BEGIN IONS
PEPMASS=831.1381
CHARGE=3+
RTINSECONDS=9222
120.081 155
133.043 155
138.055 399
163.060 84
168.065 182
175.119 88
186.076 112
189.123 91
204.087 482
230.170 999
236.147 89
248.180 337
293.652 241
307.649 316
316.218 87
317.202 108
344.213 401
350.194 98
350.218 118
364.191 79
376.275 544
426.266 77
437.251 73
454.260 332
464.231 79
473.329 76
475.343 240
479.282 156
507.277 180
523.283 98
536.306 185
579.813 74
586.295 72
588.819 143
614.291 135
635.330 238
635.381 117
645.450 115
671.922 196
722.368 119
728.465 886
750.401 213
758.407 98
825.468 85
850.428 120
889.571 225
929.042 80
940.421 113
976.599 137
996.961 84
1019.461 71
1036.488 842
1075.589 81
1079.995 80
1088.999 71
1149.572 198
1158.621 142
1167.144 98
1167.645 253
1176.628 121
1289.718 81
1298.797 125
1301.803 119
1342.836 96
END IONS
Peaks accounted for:
120.081 imm(F)
230.170 cleaved tag
316.218 a1
344.213 b1
376.275 y1
475.343 y2
479.282 a2
507.277 b2
635.330 b3
645.450 y4
671.922 y10^2
722.368 b4
728.465 y11^2
758.407 b11^2
825.468 prec-NH3^3
850.428 b5
889.571 y6
929.042 y15^2
976.599 y7
1019.461 b7-NH3
1036.488 b7
1149.572 b8
1342.836 y10
Leading candidate: (+229.16)-NYQSQADIPIRSPFGIVK(+229.16)
Confidence: 99%
Mods: a TMT 6/10/11-plex tag on the N-terminus and a TMT 6/10/11-plex tag on K18 | Molecular formula: C108[13C]8H185N27[15N]2O31 | Mass error: -3.0 ppm | Intensity explained: 51% | Cleavages seen: 12 of 17 | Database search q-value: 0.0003 | Source protein: Zinc finger protein 638 (ZNF638, Q14966) | Protein positions: 372-389 | Species: Homo sapiens | Precursor neutral mass: 2490.392 Da

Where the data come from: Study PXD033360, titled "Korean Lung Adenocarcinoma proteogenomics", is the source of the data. Species: Homo sapiens. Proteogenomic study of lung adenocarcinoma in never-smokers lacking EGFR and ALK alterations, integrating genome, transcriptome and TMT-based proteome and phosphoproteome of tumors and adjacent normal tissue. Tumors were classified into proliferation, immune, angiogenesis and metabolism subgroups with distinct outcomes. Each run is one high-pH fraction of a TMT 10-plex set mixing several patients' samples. Recorded for this sample: material: lung tissue; clinical group: never-smoker lung adenocarcinoma without EGFR or ALK alteration; extract: tryptic peptides, high-pH reversed-phase fraction, global proteome; fraction: 18. The protease here was trypsin. MS instrument: Q Exactive | fragmentation: HCD.